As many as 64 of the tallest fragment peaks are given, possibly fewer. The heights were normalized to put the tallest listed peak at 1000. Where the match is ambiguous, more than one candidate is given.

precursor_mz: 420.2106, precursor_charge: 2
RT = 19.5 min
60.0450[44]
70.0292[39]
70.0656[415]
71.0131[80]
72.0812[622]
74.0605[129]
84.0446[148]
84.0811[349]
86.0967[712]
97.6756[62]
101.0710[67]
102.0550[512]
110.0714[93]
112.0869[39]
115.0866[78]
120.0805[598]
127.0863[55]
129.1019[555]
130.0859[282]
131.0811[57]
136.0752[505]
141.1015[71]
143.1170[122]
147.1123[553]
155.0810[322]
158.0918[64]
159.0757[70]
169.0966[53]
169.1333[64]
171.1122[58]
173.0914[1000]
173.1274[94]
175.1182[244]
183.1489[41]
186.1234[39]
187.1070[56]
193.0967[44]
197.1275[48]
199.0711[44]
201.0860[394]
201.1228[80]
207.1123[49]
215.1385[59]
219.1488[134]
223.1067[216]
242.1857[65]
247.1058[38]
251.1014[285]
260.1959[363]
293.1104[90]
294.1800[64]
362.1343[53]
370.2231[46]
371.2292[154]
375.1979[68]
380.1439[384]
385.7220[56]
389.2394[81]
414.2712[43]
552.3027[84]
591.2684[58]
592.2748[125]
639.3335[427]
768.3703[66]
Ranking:
1. AQ(+0.98)SYEIK (confidence 0.99)
Modified residues: deamidation on Q2
Precursor error: -0.7 ppm
Share of listed intensity explained: 57%
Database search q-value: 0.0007
Fragment ions:
ion	m/z
imm. S	60.0450
imm. E-H2O	84.0446
imm. K-NH3	84.0811
imm. L/I	86.0967
imm. E	102.0550
y1-H2O	129.1019
y1-NH3	130.0859
imm. Y	136.0752
y1	147.1123
a2	173.0914
b2	201.0860
y2-H2O	242.1857
y2	260.1959
internal Q(+0.98)SY-H2O	362.1343
y3-H2O	371.2292
internal Q(+0.98)SY	380.1439
y3	389.2394
y4	552.3027
y5	639.3335
y6	768.3703

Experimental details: Proteolytic enzyme: trypsin. The peptide ions were fragmented by HCD; the mass spectrometer was Q Exactive Plus.